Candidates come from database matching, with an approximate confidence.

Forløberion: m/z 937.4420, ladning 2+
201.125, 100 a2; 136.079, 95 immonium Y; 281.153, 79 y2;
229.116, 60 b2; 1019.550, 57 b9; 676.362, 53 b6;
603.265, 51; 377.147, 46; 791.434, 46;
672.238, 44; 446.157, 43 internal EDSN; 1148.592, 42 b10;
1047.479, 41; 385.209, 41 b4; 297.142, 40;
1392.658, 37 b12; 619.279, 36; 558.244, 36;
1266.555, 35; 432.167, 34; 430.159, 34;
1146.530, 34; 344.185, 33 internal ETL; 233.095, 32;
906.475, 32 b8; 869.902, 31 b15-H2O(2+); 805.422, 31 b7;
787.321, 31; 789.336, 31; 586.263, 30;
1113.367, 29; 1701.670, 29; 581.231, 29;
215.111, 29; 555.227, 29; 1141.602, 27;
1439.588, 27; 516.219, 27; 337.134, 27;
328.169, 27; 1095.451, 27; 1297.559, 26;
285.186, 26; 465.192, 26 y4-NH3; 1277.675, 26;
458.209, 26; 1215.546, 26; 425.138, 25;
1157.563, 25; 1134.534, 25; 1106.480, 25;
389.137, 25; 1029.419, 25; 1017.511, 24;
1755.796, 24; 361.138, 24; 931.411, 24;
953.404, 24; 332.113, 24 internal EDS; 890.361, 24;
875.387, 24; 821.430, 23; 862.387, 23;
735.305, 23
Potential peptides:
1. DLVGKYETLEEDSNYV - 0.99
Modifications: none
Formula: C82H124N18O32
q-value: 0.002
Protein: Carbohydrate sulfotransferase 11 (CHST11, Q9NPF2)
Protein's organism: Homo sapiens
Precursor neutral mass: 1872.869 Da
Order taken from the database: D1-L2, V3-G4, K5-Y6, E11-D12, S13-N14, Y15-V16

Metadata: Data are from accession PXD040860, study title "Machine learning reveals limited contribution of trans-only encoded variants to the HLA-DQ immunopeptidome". Sample: Homo sapiens. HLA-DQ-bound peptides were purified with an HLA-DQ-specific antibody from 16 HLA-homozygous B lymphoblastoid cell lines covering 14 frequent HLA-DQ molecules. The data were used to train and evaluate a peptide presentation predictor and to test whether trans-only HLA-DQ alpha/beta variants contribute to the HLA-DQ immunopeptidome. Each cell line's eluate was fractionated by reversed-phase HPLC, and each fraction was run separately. HLA-DQ affinity purification with SPVL3 antibody from cell pellets, acid elution, offline C18 RP-HPLC fractionation at pH 2 (2-min fractions), with iRT peptides added; nanoLC C18 gradient, TripleTOF 5600, positive mode IDA with CID. Sample details: run type: fraction series; strain: IHW09093; material: HLA-homozygous B lymphoblastoid cells; medium: RPMI with 15% fetal bovine serum and sodium pyruvate; extract: HLA-DQ-bound peptides (SPVL3 antibody affinity eluate); fraction: RP-HPLC fraction 23. The experiment did not involve protease digestion of the sample. The instrument was TripleTOF 5600.